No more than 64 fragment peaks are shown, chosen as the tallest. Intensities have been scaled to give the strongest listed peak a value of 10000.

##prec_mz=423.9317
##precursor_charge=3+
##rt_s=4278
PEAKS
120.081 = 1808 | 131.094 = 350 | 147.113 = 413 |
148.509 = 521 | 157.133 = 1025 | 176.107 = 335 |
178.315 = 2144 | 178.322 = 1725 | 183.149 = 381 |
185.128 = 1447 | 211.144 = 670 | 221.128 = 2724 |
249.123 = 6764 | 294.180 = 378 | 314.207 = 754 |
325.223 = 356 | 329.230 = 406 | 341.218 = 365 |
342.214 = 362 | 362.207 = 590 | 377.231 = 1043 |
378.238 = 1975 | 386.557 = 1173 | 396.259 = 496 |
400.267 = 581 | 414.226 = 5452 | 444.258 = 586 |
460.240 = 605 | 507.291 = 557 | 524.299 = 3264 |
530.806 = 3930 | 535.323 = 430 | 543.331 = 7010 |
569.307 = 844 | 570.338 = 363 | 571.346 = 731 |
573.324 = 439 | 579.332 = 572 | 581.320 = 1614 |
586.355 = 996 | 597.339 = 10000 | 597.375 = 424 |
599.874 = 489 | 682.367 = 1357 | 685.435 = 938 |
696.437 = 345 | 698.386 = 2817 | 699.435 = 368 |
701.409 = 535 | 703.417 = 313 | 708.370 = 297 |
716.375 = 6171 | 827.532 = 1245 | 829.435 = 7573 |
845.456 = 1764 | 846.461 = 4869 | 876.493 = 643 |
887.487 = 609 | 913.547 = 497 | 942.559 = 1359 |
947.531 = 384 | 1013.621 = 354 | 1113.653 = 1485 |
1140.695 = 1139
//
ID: ALGVVELKDVVK
Match confidence: 99%
Elemental formula: C58H104N14O17
Monoisotopic mass: 1268.7704 Da
Explained intensity: 20%
Bond coverage: 8 of 11
Neutral mass: 1268.773 Da
Order not shown by the fragments: G3-V4, V5-E6
Matched peaks: y1 at 147.113, y10(2+) at 543.331, y11(2+) at 599.874, z1 at 131.094, z3 at 329.230, z4 at 444.258, z6 at 685.435, z8 at 913.547, z10(2+) at 535.323, b2 at 185.128, b4 at 341.218, c6 at 586.355, c7 at 699.435, c8 at 827.532, c9 at 942.559, c11 at 1140.695, y5-17 at 571.346, z9+1 at 1013.621, a2 at 157.133

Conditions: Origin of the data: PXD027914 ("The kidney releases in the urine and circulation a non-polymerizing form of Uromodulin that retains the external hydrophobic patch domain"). Sample details: organism: Homo sapiens; method: Orbitrap Fusion Lumos, trypsin digest, EThcD. The proteins had been digested by trypsin. Fragmentation = EThcD.